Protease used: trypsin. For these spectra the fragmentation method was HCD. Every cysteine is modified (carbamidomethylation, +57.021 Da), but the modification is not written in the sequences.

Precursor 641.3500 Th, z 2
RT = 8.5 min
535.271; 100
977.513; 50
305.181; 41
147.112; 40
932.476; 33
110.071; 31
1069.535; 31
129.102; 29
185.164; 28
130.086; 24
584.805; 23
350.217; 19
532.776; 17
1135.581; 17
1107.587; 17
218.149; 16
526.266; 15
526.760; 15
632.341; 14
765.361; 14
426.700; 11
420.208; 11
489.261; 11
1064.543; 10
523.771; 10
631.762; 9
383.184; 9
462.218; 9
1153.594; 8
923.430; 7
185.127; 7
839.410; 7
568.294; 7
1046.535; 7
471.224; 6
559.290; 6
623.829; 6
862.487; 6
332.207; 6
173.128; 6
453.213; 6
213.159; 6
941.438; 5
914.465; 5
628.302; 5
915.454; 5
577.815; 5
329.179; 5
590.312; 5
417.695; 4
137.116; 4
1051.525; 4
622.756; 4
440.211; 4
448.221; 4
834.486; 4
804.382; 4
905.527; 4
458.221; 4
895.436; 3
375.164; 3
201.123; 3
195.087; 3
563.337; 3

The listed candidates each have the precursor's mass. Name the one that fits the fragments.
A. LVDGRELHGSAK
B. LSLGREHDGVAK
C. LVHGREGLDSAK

Answer: C

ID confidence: 99%
Assigned peaks: {"110.071": "imm(H)", "129.102": "y1-18", "130.086": "y1-17", "147.112": "y1", "185.164": "a2", "195.087": "int(HG)", "201.123": "y2-17", "213.159": "b2", "218.149": "y2", "305.181": "y3", "332.207": "b3-18", "350.217": "b3", "420.208": "y4", "489.261": "b9^2", "523.771": "b10-18^2", "526.266": "y10-18^2", "526.760": "y10-17^2", "532.776": "b10^2", "535.271": "y10^2", "559.290": "b11-18^2", "563.337": "b5", "568.294": "b11^2", "584.805": "y11^2", "590.312": "y6", "632.341": "parent-18^2", "834.486": "a8", "862.487": "b8", "914.465": "y9-18", "915.454": "y9-17", "932.476": "y9", "977.513": "b9", "1046.535": "b10-18", "1051.525": "y10-18", "1064.543": "b10", "1069.535": "y10", "1107.587": "a11", "1135.581": "b11"}